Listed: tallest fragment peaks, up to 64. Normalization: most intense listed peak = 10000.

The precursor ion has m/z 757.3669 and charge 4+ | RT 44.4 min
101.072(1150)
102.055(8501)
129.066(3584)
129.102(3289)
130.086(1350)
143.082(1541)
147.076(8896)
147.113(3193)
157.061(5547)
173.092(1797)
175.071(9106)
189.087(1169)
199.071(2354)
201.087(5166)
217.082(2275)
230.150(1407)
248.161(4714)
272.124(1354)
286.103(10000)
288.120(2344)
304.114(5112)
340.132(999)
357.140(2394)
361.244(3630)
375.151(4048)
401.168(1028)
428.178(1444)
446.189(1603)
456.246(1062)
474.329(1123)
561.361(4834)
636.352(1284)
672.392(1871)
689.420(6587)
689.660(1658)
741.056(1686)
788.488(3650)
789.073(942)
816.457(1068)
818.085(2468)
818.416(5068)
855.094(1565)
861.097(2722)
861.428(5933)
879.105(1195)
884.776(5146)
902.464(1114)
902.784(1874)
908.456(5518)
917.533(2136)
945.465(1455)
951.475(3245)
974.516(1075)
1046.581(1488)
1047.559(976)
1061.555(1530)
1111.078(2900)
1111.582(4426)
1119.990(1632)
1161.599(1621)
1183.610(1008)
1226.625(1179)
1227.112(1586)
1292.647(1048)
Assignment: SSEAAESGSPETKKPTFMDEEVQSILTK
Certainty: 99%
Mods: none
Chemical formula: C128H208N32O50S
Monoisotopic mass: 3025.4438 Da
Precursor mass error: -1.7 ppm
Share of listed intensity explained: 88%
Backbone bonds with an ion: 18 of 27
From protein: Small ribosomal subunit protein mS22 (MRPS22, P82650)
Residues: 54-81
Neutral mass: 3025.438 Da
Residues the ladder does not order: G8-S9, P10-F17
Peaks accounted for: 101.072 Q immonium; 102.055 E immonium; 129.102 y1-H2O; 130.086 y1-NH3; 143.082 internal AA; 147.076 a2; 147.113 y1; 157.061 b2-H2O; 173.092 internal EA-CO; 175.071 b2; 189.087 internal SE-CO; 199.071 internal SE-H2O; 201.087 internal EA; 217.082 internal SE; 230.150 y2-H2O; 248.161 y2; 272.124 internal EAA; 286.103 b3-H2O; 288.120 internal SEA; 304.114 b3; 357.140 b4-H2O; 361.244 y3; 375.151 b4; 401.168 internal EAAE; 428.178 b5-H2O; 446.189 b5; 456.246 internal PETK; 474.329 y4; 561.361 y5; 672.392 y6-NH3; 689.420 y6; 741.056 y19^3; 788.488 y7; 789.073 y21^3; 818.085 y22^3; 818.416 y22^3 iso1; 861.097 y23^3; 861.428 y23^3 iso1; 884.776 y24^3; 908.456 y25^3; 917.533 y8; 951.475 y26^3; 1046.581 y9; 1111.078 y19^2; 1111.582 y19^2 iso1; 1119.990 b21^2; 1161.599 y10; 1226.625 y22^2; 1292.647 y11

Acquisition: Organism(s): Homo sapiens. The sample: strain: HEK293T; medium: DMEM with 10% fetal calf serum and 2 mM glutamine; method: Q Exactive, HCD, label-free. For these spectra the fragmentation method was HCD.